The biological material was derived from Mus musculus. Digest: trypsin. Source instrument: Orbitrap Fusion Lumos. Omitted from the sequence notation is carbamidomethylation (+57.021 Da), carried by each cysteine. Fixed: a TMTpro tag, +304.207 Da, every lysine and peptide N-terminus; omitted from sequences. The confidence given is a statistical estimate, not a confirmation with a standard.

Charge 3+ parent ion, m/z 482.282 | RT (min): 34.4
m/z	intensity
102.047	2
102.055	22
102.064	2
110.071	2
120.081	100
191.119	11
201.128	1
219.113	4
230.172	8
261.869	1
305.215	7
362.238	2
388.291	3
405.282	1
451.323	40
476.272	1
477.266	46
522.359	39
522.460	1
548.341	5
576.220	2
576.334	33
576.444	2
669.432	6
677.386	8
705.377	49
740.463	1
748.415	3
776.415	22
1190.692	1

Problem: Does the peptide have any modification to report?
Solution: Nope.

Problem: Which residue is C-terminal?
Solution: Lysine, i.e. K.

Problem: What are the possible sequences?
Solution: GDVEAFAK (confidence 0.99)

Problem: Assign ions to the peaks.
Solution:
| m/z | ion |
|---|---|
| 102.06 | Imm-E |
| 120.08 | Imm-F |
| 191.12 | int AF-28 |
| 219.11 | int AF |
| 305.22 | tag ion |
| 362.24 | b1 |
| 451.32 | y1 |
| 477.27 | b2 |
| 522.36 | y2 |
| 548.34 | a3 |
| 576.33 | b3 |
| 669.43 | y3 |
| 677.39 | a4 |
| 705.38 | b4 |
| 740.46 | y4 |
| 748.42 | a5 |
| 776.42 | b5 |